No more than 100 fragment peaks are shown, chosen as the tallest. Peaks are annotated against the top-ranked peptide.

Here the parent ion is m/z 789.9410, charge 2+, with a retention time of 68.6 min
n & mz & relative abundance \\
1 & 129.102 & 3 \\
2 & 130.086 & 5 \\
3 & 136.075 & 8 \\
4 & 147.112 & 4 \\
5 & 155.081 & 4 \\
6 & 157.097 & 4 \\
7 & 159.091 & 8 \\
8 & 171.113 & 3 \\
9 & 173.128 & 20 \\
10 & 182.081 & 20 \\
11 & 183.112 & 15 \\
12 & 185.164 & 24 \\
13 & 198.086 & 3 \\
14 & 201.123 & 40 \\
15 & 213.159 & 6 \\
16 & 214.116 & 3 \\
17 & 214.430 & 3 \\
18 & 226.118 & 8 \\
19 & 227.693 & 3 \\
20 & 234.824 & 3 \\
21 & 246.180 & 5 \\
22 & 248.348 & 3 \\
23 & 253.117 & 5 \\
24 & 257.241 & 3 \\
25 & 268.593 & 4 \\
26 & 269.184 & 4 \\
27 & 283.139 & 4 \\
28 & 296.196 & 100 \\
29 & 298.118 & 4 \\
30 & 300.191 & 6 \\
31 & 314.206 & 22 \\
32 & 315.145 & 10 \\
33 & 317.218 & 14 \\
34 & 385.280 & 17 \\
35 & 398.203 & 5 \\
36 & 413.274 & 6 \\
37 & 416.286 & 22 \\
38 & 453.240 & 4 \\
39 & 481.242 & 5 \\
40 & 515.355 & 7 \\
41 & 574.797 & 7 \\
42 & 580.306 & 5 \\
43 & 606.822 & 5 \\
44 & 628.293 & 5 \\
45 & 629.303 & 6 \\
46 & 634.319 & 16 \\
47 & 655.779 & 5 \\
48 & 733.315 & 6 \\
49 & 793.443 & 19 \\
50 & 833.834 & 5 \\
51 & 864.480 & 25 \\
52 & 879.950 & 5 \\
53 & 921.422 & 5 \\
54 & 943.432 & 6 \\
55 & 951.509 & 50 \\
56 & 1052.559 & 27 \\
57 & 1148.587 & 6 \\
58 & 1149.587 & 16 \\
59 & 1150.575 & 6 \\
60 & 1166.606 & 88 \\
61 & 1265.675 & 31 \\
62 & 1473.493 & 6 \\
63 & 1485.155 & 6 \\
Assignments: 147.112 [y1 +K]; 246.180 [y2 +V]; 317.218 [y3 +A]; 416.286 [y4 +V]; 515.355 [y5 +V]; 793.443 [y7 +DY]; 864.480 [y8 +A]; 951.509 [y9 +S]; 1052.559 [y10 +T]; 1166.606 [y11 +N]; 1265.675 [y12 +V]; 201.123 [b2 +IS]; 314.206 [b3 +L]; 413.274 [b4 +V]; 129.102 [y1-H2O]; 130.086 [y1-NH3]; 300.191 [y3-NH3]; 1148.587 [y11-H2O]; 574.797 [y11-H2O^2+]; 183.112 [b2-H2O]; 296.196 [b3-H2O]; 173.128 [a2]; 385.280 [a4]; 171.113 [internal VA]; 185.164 [internal LV-CO]; 213.159 [internal LV]; 214.116 [internal VN]; 136.075 [imm(Y)]
Proposed sequence: ISLVNTSADYVVAVK
Confidence: 99%
Modifications: none
Elemental formula: C71H119N17O23
Calculated monoisotopic mass: 1577.8665 Da
Intensity explained: 74%
Neutral mass: 1577.867 Da
Specificity: one end was not made by the enzyme
Order not shown by the fragments: I1-S2, D9-Y10

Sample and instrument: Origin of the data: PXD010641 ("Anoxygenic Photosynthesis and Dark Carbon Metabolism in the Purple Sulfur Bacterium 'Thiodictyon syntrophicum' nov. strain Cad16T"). The sample analysed here came from Candidatus Thiodictyon syntrophicum str. Cad16. Sample details: strain: Cad16T; genome: GCA_002813775.1; material: cells from in situ dialysis bag culture; medium: autotrophic Pfennig's medium II; setting: Lake Cadagno chemocline, in situ. The peptides result from digestion with trypsin. For these measurements the instrument was Q Exactive and fragmentation was done by HCD.